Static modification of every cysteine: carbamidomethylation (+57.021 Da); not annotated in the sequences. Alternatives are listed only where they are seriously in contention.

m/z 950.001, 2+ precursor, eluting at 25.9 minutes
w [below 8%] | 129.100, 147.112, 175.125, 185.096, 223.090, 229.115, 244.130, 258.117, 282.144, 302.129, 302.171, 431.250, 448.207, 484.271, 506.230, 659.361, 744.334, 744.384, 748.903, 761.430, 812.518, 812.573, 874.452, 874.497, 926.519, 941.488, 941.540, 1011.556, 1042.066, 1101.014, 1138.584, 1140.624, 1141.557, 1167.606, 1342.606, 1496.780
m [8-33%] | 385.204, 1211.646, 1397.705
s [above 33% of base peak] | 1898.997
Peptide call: SLTTVWAEHLSEEIKR 90%
Modified residues: none | Backbone bonds with an ion: 7 of 15
Marked peaks: {"y7": 874.497, "y8": 1011.556, "y10": 1211.646, "y11": 1397.705, "y12": 1496.780, "y12^2": 748.903, "b3": 302.171, "b10": 1138.584, "y6-17": 744.384, "b4-18": 385.204, "b5-18": 484.271, "prec-17^2": 941.488, "prec": 1898.997}

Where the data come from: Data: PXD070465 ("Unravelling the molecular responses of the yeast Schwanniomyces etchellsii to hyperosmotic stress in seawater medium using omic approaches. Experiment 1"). Conditions of this sample: organism: Schwanniomyces etchellsii; strain: CECT 11406; material: yeast cells. The proteins underwent trypsin digestion. MS instrument: TripleTOF 6600+.